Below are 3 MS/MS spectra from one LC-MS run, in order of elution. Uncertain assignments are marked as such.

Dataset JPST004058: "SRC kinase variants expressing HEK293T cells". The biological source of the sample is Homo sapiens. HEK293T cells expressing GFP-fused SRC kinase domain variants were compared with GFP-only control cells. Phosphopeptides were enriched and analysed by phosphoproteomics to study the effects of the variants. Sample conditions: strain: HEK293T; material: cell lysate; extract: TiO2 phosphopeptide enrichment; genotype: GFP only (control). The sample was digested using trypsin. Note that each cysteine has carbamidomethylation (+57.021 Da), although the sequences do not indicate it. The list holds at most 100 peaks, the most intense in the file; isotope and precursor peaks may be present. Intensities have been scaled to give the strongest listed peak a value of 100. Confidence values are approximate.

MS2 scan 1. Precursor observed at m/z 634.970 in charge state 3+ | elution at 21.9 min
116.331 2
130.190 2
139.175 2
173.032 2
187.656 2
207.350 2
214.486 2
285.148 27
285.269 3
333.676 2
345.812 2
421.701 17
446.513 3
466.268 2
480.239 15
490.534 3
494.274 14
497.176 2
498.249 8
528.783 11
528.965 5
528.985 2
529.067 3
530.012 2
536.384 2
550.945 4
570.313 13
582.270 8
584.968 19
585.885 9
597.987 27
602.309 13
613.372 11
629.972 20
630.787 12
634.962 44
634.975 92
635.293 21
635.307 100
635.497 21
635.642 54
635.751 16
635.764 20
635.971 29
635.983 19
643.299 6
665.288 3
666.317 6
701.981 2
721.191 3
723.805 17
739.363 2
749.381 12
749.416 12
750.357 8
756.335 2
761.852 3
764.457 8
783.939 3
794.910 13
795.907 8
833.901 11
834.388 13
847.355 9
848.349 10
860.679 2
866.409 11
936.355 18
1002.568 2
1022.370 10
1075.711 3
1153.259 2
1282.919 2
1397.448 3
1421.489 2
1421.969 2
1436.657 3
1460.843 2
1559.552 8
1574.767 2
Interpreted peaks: none made
Assignment: no peptide assigned
Neutral mass: 1901.888 Da

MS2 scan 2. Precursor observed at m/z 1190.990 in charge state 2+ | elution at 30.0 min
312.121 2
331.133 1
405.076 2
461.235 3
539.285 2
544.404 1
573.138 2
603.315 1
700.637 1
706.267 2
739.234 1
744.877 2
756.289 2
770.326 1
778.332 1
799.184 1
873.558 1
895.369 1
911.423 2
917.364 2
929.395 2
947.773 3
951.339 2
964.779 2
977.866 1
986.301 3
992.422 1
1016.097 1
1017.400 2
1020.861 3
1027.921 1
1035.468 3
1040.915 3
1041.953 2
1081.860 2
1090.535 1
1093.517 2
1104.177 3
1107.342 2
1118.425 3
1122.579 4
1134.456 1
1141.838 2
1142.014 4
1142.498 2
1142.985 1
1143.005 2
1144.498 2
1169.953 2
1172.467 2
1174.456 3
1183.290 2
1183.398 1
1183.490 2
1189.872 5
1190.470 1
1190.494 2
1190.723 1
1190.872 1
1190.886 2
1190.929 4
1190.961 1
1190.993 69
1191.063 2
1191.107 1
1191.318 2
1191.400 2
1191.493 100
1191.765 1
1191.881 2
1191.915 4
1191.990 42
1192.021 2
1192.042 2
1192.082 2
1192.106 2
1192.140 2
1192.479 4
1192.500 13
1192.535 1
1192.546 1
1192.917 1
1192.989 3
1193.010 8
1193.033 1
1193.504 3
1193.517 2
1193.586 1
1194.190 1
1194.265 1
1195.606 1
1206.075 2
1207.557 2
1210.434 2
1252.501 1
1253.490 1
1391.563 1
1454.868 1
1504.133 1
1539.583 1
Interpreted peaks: none made
Assignment: unknown
Neutral mass: 2379.965 Da

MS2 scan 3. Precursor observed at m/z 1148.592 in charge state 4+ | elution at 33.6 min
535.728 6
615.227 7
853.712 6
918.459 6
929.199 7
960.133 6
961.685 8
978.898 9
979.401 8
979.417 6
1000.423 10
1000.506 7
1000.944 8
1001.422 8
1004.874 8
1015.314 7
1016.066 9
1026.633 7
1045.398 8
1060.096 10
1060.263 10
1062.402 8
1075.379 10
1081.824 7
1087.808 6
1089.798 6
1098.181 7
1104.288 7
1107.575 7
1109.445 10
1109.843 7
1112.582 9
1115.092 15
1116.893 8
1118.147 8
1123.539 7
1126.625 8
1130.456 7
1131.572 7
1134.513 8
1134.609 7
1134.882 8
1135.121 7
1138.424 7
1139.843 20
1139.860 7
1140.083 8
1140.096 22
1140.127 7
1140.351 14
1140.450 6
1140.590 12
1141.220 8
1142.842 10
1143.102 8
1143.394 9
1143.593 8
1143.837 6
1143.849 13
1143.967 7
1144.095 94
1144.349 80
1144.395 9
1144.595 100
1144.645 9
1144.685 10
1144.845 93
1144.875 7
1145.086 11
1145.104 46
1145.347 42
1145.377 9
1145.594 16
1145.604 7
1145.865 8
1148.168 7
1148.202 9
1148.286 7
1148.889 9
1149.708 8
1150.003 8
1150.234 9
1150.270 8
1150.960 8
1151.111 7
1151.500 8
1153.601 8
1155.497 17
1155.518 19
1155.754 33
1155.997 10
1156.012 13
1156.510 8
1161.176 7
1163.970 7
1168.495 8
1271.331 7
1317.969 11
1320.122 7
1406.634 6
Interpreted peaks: none made
Assignment: unidentified
Neutral mass: 4590.339 Da